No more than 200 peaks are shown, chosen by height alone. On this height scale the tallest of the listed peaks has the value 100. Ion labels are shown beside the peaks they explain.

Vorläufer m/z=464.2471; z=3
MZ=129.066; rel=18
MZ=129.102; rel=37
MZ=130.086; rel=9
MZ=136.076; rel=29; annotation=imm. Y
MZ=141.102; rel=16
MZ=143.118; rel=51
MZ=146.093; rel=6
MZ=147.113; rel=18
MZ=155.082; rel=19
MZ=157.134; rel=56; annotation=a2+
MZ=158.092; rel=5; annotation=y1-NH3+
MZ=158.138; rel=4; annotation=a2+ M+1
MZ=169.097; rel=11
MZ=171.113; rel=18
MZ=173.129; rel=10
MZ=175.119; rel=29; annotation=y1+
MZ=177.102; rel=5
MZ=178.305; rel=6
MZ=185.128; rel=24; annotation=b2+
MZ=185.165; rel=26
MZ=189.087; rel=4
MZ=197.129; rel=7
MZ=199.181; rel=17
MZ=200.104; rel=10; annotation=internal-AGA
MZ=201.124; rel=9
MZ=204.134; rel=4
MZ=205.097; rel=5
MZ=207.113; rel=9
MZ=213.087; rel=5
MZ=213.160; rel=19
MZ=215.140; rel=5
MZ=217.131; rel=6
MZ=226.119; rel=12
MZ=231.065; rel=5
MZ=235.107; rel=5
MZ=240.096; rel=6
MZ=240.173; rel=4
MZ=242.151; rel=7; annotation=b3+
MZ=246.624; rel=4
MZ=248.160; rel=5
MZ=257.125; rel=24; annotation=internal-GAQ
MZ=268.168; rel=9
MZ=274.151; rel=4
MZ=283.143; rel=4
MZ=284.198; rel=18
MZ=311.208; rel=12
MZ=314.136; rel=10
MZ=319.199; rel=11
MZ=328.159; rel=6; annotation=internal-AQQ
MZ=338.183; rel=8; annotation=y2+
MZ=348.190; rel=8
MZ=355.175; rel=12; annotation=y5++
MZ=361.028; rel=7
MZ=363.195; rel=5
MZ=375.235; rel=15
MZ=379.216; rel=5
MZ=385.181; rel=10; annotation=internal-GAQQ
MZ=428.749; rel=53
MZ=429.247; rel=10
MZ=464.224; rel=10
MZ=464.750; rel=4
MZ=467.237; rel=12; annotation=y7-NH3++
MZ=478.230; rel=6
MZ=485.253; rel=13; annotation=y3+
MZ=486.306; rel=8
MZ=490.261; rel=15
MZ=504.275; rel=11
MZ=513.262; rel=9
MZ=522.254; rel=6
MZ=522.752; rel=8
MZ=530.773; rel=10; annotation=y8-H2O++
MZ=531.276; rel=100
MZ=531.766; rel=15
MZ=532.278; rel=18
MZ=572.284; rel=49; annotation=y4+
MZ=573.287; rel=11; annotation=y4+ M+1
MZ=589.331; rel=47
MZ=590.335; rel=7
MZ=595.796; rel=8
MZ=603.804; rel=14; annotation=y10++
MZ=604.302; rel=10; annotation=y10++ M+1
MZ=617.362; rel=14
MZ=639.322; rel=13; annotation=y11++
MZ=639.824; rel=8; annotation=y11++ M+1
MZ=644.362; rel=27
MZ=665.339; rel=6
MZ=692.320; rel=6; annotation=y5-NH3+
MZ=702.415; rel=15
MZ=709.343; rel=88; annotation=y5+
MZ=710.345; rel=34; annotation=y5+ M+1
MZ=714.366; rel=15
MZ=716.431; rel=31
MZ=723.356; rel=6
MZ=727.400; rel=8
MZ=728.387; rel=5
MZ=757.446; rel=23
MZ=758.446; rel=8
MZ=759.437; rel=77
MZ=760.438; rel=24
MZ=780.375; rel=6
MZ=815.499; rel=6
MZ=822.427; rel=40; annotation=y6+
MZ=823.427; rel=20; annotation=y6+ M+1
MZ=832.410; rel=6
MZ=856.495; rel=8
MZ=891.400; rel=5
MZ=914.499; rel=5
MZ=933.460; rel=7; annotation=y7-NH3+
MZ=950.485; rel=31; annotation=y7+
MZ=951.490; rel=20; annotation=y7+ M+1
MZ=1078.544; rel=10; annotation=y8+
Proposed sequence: LAGAQQIHSFYR (secure, 99%)
Molecular formula: C63H95N19O17 | Monoisotopic mass: 1389.7153 Da | Explained intensity: 36% | Backbone bonds with an ion: 11 of 11 | Precursor neutral mass: 1389.719 Da | Order taken from the database: none

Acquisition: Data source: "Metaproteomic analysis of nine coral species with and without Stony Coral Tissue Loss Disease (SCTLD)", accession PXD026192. Recorded for this sample: organism: Pseudodiploria strigosa; material: coral nubbin (tissue with skeleton). Digestion: trypsin. Spectra from Orbitrap Fusion Lumos.